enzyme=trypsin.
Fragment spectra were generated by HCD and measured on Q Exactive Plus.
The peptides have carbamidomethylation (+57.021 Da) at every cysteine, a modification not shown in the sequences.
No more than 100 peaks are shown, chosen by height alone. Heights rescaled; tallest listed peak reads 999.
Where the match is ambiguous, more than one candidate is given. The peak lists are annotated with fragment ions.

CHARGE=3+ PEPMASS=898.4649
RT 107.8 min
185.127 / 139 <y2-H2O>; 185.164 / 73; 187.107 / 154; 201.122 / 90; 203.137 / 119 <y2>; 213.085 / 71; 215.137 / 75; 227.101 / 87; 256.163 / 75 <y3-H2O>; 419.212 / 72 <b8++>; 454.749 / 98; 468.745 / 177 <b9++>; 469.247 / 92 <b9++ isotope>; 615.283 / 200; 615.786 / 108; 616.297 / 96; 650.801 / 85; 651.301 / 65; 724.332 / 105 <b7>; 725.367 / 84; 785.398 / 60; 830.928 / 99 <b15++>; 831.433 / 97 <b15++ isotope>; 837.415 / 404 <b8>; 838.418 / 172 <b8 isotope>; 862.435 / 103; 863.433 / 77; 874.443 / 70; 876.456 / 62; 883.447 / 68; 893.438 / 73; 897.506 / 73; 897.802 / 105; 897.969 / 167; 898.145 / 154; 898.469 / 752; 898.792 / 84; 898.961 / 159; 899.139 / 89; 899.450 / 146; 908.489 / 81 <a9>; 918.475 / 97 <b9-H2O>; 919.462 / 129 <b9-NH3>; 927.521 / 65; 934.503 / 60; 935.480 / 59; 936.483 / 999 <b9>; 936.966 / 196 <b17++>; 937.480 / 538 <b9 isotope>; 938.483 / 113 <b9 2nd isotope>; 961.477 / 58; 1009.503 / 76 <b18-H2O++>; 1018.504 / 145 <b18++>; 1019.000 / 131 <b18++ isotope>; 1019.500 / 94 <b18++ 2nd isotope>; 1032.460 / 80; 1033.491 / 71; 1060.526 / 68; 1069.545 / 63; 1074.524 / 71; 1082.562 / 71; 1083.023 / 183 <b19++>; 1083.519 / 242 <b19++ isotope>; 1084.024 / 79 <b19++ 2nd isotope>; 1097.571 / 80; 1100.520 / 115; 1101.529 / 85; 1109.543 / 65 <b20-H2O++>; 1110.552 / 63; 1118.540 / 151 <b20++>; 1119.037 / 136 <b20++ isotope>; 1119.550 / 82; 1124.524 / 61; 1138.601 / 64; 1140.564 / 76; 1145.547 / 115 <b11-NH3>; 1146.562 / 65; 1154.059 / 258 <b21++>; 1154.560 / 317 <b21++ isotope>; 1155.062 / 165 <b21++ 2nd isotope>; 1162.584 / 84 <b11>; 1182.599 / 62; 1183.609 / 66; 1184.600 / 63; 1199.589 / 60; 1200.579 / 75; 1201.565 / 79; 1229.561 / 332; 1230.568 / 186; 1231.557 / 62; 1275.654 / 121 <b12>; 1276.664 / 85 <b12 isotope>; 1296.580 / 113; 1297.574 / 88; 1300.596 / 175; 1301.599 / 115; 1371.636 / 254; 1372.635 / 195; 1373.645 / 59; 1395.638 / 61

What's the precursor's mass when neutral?
It comes to 2692.373 Da, via (m/z − 1.00728) × 3.

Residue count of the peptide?
It has 25 residues.

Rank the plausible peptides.
GNVTHSQLVPEIKQEPDYEAALAAL
Est. probability: 0.99
Could also be: none found